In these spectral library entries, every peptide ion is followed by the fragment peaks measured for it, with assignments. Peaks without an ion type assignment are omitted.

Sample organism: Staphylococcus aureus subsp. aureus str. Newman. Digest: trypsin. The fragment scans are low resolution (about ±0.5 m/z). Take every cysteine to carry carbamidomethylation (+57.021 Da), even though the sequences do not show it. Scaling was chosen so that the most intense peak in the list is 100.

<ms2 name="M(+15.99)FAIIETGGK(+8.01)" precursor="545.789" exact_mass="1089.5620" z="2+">
<mass_to_charge>251.1 267.1 269.1 295.1 348.1 366.2 370.2 451.2 479.2 499.3 536.6 592.4 612.4 721.4 725.5 796.5 797.4 822.5 943.5</mass_to_charge>
<height>6.0 25.0 4.2 37.2 3.6 53.6 9.9 12.1 32.4 27.9 33.1 8.0 86.8 6.0 79.1 100.0 3.9 2.2 4.8</height>
<ion>"y3-18" "a2" "y3" "b2" "b3-18" "b3" "y4" "a4" "b4" "y5" "prec-18^2" "b5" "y6" "b6" "y7" "y8" "y8+i" "b7" "y9"</ion>
</ms2>
P(correct): 0.99

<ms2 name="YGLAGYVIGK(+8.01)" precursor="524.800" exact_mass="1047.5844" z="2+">
<mass_to_charge>193.2 212.2 221.1 325.3 334.2 377.2 405.3 414.9 424.3 462.2 515.8 625.4 644.5 715.5 716.6 724.5 725.6 809.6 828.6 829.7 837.5 885.6</mass_to_charge>
<height>1.4 5.1 19.5 9.2 23.7 14.9 19.7 13.0 6.5 2.9 14.0 5.8 84.1 100.0 3.4 8.1 1.1 2.6 25.3 1.8 14.6 13.6</height>
<ion>"a2" "y2" "b2" "y3" "b3" "a4" "b4" "y8^2" "y4" "b5" "prec-18^2" "b6" "y6" "y7" "y7+i" "b7" "b7+i" "a8" "y8" "y8+i" "b8" "y9"</ion>
</ms2>
P(correct): 0.99

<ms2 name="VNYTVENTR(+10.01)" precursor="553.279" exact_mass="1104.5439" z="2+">
<mass_to_charge>197.1 214.1 268.3 286.2 377.2 400.3 437.8 446.8 460.3 461.3 478.3 503.8 529.3 544.4 559.5 560.4 577.5 628.4 688.5 706.4 729.5 874.5 875.7 892.6 1006.6</mass_to_charge>
<height>3.3 16.4 2.4 2.1 14.8 11.1 2.9 11.9 7.5 9.3 11.5 10.3 52.4 100.0 4.2 4.8 9.6 40.0 2.7 4.5 55.8 3.6 1.9 70.1 2.3</height>
<ion>"b2-17" "b2" "y2-18" "y2" "b3" "y3" "y7-18^2" "y7^2" "b4-18" "b4-17" "b4" "y8^2" "y4" "prec-18^2" "b5-18" "b5-17" "b5" "y5" "b6-18" "b6" "y6" "y7-18" "y7-18+i" "y7" "y8"</ion>
</ms2>
P(correct): 0.99